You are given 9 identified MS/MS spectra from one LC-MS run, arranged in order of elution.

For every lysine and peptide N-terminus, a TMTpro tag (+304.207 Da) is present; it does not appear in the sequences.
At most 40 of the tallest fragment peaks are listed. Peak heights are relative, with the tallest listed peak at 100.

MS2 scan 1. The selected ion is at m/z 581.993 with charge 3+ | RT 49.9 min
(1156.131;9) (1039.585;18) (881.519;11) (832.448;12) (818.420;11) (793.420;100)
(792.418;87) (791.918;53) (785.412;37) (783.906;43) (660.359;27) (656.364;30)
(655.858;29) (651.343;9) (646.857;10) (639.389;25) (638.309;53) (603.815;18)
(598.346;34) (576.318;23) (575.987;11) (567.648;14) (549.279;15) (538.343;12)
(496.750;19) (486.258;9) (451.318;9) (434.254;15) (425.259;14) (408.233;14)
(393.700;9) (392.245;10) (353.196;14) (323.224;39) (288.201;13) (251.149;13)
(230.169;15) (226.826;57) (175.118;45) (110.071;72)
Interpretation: EDRGTEITLHLR, probability 0.99
Calculated mass: 1742.9600 Da
Cleavages seen: 10 of 11
Precursor neutral mass: 1742.957 Da
Identified fragments: 175.118 y1; 288.201 y2; 425.259 y3; 538.343 y4; 639.389 y5; 881.519 y7; 1039.585 y9; 598.346 y10 2+; 655.858 y11 2+; 434.254 b1; 549.279 b2; 353.196 b3 2+; 496.750 b6 2+; 603.815 b8 2+; 660.359 b9 2+; 408.233 y3-NH3; 646.857 y11-H2O 2+; 575.987 prec-H2O 3+; 576.318 prec-NH3 3+; 251.149 int(LH); 110.071 immonium H; 656.364 y11 2+ iso1

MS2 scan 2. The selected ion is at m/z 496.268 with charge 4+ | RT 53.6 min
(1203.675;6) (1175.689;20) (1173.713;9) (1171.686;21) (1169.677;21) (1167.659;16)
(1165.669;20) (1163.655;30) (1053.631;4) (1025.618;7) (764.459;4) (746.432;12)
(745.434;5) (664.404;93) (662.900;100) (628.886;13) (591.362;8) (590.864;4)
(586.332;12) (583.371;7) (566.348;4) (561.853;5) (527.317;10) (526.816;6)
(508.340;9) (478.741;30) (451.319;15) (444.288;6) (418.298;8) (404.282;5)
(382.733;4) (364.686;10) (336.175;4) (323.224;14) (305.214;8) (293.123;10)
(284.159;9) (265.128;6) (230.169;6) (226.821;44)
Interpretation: HNDGLDYVPTDK, probability 0.90
Calculated mass: 1981.0402 Da
Cleavages seen: 6 of 11
Precursor neutral mass: 1981.043 Da
Identified fragments: 451.319 y1; 566.348 y2; 764.459 y4; 382.733 y4 2+; 336.175 b3 2+; 364.686 b4 2+; 478.741 b6 2+; 746.432 y4-H2O; 305.214 tag ion

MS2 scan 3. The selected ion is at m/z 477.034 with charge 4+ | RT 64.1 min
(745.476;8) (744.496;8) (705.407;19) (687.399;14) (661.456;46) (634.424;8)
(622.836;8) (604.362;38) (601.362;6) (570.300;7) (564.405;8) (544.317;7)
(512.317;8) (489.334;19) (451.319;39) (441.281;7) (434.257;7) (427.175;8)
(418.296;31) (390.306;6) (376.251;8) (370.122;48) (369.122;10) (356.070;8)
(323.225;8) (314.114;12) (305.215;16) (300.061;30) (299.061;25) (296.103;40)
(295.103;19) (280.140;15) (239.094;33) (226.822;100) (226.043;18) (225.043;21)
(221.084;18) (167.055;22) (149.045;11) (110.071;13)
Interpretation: LADTIAAHM(+15.99)PLK, probability 0.99
Calculated mass: 1904.1051 Da
Cleavages seen: 8 of 11
Precursor neutral mass: 1904.107 Da
Identified fragments: 451.319 y1; 564.405 y2; 661.456 y3; 544.317 y7 2+; 418.296 b1; 489.334 b2; 604.362 b3; 705.407 b4; 622.836 b9 2+; 744.496 y4-CH4SO; 512.317 y7-CH4SO 2+; 687.399 b4-H2O; 390.306 a1; 280.140 int(AAH); 427.175 int(AAHM(+15.99)); 110.071 immonium H; 305.215 tag ion

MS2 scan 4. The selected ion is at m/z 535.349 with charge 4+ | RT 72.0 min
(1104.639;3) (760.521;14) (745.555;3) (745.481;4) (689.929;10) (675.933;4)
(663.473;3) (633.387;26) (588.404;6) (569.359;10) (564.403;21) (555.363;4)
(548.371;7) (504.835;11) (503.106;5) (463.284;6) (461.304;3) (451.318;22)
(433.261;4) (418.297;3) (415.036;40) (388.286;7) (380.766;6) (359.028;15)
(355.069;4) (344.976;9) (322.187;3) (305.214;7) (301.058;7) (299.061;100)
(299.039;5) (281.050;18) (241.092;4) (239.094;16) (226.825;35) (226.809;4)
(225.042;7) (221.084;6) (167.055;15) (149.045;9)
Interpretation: ASIKEQLPVLK, probability 0.99
Calculated mass: 2137.3656 Da
Cleavages seen: 8 of 10
Precursor neutral mass: 2137.367 Da
Identified fragments: 451.318 y1; 564.403 y2; 663.473 y3; 760.521 y4; 380.766 y4 2+; 463.284 b2; 504.835 b4 2+; 569.359 b5 2+; 633.387 b6 2+; 689.929 b7 2+; 548.371 a3; 305.214 tag ion

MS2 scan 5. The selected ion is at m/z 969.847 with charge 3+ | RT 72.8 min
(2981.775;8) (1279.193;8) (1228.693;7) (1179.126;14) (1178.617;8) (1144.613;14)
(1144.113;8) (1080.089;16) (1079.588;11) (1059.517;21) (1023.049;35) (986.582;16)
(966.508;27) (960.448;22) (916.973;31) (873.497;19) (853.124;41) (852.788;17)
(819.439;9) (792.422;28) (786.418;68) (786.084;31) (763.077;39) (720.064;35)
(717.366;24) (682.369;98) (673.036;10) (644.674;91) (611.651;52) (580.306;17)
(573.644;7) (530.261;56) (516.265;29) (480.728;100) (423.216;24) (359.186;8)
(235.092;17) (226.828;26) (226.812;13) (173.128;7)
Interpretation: SGMHQDVPKEDVIIESVTVSE, probability 0.99
Calculated mass: 2906.5192 Da
Cleavages seen: 11 of 20
Precursor neutral mass: 2906.519 Da
Identified fragments: 235.092 y2; 580.306 b3; 717.366 b4; 359.186 b4 2+; 423.216 b5 2+; 960.448 b6; 480.728 b6 2+; 1059.517 b7; 530.261 b7 2+; 916.973 b11 2+; 966.508 b12 2+; 1023.049 b13 2+; 1079.588 b14 2+; 1144.113 b15 2+; 516.265 y5-H2O; 786.418 b9-NH3 2+; 1178.617 b16-H2O 2+; 873.497 int(PKEDV); 986.582 int(PKEDVI); 1080.089 b14 2+ iso1; 1144.613 b15 2+ iso1; 1179.126 b16-H2O 2+ iso1

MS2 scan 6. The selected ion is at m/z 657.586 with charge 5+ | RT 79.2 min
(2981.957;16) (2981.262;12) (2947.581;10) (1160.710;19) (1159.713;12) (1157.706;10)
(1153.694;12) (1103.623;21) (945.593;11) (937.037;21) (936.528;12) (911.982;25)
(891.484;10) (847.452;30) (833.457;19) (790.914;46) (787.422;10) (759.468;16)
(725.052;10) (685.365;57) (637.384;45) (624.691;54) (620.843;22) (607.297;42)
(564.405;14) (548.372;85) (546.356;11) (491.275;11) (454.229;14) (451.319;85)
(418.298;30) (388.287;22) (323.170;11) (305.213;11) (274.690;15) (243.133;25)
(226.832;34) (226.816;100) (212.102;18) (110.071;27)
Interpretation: QIHDWNDLIKPGVSVITPNPK, probability 0.90
Calculated mass: 3282.8910 Da
Cleavages seen: 6 of 20
Precursor neutral mass: 3282.894 Da
Identified fragments: 451.319 y1; 548.372 y2; 274.690 y2 2+; 759.468 y4; 546.356 b2; 607.297 b7 2+; 936.528 b10 2+; 624.691 b10 3+; 110.071 immonium H; 305.213 tag ion; 937.037 b10 2+ iso1

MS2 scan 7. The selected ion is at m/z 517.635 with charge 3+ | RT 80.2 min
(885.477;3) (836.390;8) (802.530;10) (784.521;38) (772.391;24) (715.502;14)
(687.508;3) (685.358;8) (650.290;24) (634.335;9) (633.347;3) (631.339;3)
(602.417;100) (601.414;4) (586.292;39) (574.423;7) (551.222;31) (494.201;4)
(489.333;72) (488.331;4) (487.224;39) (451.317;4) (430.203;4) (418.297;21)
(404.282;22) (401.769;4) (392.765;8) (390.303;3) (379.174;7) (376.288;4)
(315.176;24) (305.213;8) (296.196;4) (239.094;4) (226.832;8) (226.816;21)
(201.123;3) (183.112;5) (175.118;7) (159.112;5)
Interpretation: LAIISVVGDGM(+15.99)R, probability 0.99
Calculated mass: 1549.8823 Da
Cleavages seen: 10 of 11
Precursor neutral mass: 1549.883 Da
Identified fragments: 175.118 y1; 379.174 y3; 494.201 y4; 551.222 y5; 650.290 y6; 836.390 y8; 418.297 b1; 489.333 b2; 602.417 b3; 715.502 b4; 802.530 b5; 315.176 y3-CH4SO; 430.203 y4-CH4SO; 239.094 y4-NH3 2+; 487.224 y5-CH4SO; 586.292 y6-CH4SO; 685.358 y7-CH4SO; 772.391 y8-CH4SO; 885.477 y9-CH4SO; 784.521 b5-H2O; 390.303 a1; 574.423 a3; 687.508 a4; 183.112 int(IS-H2O); 201.123 int(IS); 305.213 tag ion

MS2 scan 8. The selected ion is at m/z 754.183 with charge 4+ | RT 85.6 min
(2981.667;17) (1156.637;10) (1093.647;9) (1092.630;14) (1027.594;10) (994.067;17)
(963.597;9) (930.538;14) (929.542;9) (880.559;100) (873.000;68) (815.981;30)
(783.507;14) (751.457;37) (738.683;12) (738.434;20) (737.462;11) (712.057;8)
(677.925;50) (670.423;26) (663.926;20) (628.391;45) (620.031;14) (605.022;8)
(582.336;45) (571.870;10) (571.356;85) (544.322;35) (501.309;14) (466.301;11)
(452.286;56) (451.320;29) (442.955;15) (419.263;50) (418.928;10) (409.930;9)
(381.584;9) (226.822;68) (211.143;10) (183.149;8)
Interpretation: HKGPLNVFENIEM(+15.99)PLVPVLSR, probability 0.99
Calculated mass: 3012.7080 Da
Cleavages seen: 12 of 20
Precursor neutral mass: 3012.703 Da
Identified fragments: 571.356 y5; 670.423 y6; 783.507 y7; 880.559 y8; 1027.594 y9; 1156.637 y10; 466.301 b3 2+; 628.391 b6 2+; 419.263 b6 3+; 677.925 b7 2+; 452.286 b7 3+; 751.457 b8 2+; 501.309 b8 3+; 815.981 b9 2+; 544.322 b9 3+; 873.000 b10 2+; 582.336 b10 3+; 929.542 b11 2+; 620.031 b11 3+; 994.067 b12 2+; 712.057 b13 3+; 963.597 y9-CH4SO; 183.149 int(PL-CO); 211.143 int(PL)

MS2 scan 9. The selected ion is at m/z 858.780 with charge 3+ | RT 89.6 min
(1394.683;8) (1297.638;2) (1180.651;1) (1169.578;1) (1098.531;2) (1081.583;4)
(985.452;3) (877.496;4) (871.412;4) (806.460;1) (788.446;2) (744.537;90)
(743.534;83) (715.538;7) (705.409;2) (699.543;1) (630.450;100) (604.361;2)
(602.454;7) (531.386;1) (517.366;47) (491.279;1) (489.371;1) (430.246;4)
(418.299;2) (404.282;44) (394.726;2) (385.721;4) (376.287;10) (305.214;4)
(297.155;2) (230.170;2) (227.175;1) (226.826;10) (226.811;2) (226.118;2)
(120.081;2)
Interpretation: EGITTAFGVPGAAINPFYSAMR, probability 0.90
Calculated mass: 2573.3273 Da
Cleavages seen: 12 of 21
Precursor neutral mass: 2573.318 Da
Identified fragments: 871.412 y7; 985.452 y8; 1098.531 y9; 1169.578 y10; 1297.638 y12; 1394.683 y13; 491.279 b2; 604.361 b3; 705.409 b4; 806.460 b5; 877.496 b6; 1081.583 b8; 1180.651 b9; 788.446 b5-H2O; 120.081 immonium F; 305.214 tag ion

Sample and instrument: Digestion protease: trypsin. Acquisition instrument: Orbitrap Fusion Lumos.